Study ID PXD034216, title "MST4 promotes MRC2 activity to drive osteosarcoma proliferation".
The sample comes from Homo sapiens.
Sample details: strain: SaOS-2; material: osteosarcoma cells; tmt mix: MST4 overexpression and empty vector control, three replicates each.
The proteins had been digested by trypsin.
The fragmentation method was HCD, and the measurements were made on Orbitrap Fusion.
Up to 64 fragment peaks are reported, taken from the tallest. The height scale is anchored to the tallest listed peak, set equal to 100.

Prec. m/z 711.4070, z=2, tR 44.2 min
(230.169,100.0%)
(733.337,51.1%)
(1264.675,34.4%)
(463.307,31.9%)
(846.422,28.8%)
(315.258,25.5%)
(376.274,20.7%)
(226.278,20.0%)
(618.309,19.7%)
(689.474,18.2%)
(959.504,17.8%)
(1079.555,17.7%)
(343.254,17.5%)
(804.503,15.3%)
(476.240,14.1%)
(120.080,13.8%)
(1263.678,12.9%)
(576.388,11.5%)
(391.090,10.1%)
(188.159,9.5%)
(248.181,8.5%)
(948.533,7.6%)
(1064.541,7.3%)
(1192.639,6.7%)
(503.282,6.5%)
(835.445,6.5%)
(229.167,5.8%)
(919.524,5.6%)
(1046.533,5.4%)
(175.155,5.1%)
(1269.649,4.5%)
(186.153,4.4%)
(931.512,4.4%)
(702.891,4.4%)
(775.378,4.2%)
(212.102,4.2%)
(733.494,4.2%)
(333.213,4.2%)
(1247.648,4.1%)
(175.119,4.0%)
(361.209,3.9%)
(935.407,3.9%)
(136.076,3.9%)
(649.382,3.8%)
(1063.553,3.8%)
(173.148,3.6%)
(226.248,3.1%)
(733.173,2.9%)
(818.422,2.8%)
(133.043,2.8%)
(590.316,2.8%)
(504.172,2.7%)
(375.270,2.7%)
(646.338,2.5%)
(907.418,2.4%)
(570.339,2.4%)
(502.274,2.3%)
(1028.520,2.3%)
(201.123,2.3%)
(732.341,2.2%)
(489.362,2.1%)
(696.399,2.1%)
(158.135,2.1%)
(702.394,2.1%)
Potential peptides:
1) (tmt)-IC(cam)DDLISK(tmt) | very strong
Chemical formula: C56[13C]8H110N12[15N]2O19S
Calculated mass: 1420.8001 Da
Error: -0.5 ppm
Share of listed intensity explained: 65%
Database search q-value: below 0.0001
From protein: Transforming acidic coiled-coil-containing protein 3 (TACC3, Q9Y6A5)
Neutral mass: 1420.799 Da
Residues the ladder does not order: none
Identified fragments: 133.043 imm(C(cam)) | 201.123 int. IS | 230.169 intact tag | 315.258 a(1) | 343.254 b(1) | 376.274 y(1) | 391.090 int. C(cam)DD | 463.307 y(2) | 503.282 b(2) | 504.172 int. C(cam)DDL | 576.388 y(3) | 590.316 a(3) | 618.309 b(3) | 689.474 y(4) | 702.394 parent-H2O++ | 702.891 parent-NH3++ | 733.337 b(4) | 804.503 y(5) | 818.422 a(5) | 846.422 b(5) | 919.524 y(6) | 931.512 a(6) | 959.504 b(6) | 1028.520 b(7)-H2O | 1046.533 b(7) | 1079.555 y(7)